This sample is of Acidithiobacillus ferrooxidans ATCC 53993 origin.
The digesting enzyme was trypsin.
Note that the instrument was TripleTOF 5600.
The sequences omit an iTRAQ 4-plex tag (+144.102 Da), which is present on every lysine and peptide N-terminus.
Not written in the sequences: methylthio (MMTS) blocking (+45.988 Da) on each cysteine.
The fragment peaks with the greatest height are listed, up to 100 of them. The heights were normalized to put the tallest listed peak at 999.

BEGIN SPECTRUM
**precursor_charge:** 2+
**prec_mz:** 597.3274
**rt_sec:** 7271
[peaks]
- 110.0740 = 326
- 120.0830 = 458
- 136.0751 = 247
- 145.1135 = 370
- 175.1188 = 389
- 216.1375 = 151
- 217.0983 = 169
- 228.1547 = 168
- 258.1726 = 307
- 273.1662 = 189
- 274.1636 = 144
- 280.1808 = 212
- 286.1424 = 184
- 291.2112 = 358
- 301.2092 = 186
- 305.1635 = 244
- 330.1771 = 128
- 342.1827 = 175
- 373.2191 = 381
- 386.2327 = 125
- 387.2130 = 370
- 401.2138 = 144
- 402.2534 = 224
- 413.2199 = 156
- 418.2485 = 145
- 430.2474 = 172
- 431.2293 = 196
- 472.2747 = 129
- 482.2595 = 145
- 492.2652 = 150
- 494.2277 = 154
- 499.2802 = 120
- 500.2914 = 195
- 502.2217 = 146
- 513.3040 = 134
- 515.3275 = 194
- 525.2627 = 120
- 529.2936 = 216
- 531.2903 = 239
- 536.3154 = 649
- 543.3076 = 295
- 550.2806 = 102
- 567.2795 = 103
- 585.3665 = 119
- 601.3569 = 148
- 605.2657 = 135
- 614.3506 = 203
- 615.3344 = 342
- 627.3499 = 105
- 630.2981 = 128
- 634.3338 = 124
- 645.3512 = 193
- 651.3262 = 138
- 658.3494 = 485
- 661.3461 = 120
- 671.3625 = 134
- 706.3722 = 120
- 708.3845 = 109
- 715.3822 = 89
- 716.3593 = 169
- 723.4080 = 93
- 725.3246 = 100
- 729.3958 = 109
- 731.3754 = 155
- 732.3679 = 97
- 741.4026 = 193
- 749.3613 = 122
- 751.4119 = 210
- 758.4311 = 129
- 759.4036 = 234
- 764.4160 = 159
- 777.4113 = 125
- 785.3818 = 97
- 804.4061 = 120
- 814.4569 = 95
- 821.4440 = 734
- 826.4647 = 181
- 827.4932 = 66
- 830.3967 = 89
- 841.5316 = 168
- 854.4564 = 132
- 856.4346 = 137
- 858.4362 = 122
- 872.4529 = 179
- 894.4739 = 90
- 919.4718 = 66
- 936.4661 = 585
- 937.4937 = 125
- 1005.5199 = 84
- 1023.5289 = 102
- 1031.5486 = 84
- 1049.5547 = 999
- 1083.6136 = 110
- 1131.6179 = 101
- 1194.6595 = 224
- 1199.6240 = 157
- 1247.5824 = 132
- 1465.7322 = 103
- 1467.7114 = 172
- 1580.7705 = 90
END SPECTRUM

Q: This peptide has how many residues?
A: 9 amino acid residues.

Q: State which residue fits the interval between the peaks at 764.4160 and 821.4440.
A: The residue matching the gap of 57.0280 is glycine (G), residue mass 57.0215.

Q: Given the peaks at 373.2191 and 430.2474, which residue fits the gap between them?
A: The two peaks differ by 57.0283; this matches glycine (G), residue mass 57.0215.

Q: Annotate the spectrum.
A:
y1 175.1188
y4 536.3154
y6 764.4160
y7 821.4440
y8 936.4661
b2 373.2191
b3 430.2474
b5 658.3494
b6 759.4036
y2-NH3 305.1635
y3-NH3 418.2485
y7-NH3 804.4061
b6-H2O 741.4026
b7-H2O 854.4564
a3 402.2534
Imm-F 120.0830

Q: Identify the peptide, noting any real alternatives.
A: LDGLDTLFR
Confidence: 99%

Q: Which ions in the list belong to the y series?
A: y1, y4, y6, y7 and y8.

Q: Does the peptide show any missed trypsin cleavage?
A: None were missed.